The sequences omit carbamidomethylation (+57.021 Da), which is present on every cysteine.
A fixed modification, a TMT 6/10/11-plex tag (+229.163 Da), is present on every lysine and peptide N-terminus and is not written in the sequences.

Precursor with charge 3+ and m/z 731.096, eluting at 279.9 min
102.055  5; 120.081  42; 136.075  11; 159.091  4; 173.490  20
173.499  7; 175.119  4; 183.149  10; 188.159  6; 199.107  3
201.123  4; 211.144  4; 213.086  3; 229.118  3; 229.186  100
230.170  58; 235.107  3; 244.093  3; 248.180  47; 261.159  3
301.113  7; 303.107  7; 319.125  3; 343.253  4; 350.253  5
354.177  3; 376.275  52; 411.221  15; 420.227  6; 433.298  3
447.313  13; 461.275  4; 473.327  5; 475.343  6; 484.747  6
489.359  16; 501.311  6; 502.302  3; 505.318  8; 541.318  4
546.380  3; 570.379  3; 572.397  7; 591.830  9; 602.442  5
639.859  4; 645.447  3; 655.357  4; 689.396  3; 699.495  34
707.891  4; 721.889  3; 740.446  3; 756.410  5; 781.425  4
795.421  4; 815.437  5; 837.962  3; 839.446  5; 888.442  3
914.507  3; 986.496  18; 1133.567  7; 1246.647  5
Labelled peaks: y1 +K 376.275 | y2 +I 489.359 | y3 +L 602.442 | y4 +P 699.495 | y4++ 350.253 | b3 +DPV 541.318 | b5 +GG 655.357 | b6 +T 756.410 | b8 +TE 986.496 | b9 +F 1133.567 | b10 +L 1246.647 | b7-H2O 839.446 | E immonium 102.055 | F immonium 120.081 | intact tag 230.170
Best match: DPVGGTTEFLFVPLIK (99%)
Calculated monoisotopic mass: 2190.2706 Da
Share of listed intensity explained: 40%
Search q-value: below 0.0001
Measured neutral mass: 2190.266 Da

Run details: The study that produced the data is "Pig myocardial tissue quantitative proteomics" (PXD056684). The sample under study is from Sus scrofa domesticus. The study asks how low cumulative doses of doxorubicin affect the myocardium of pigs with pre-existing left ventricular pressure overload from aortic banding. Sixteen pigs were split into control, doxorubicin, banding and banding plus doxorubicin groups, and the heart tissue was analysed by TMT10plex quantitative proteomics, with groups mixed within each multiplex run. Sample conditions: strain: Large White; material: myocardial tissue. Protein digestion was performed with trypsin. Fragmentation by HCD; spectra measured on Orbitrap Fusion.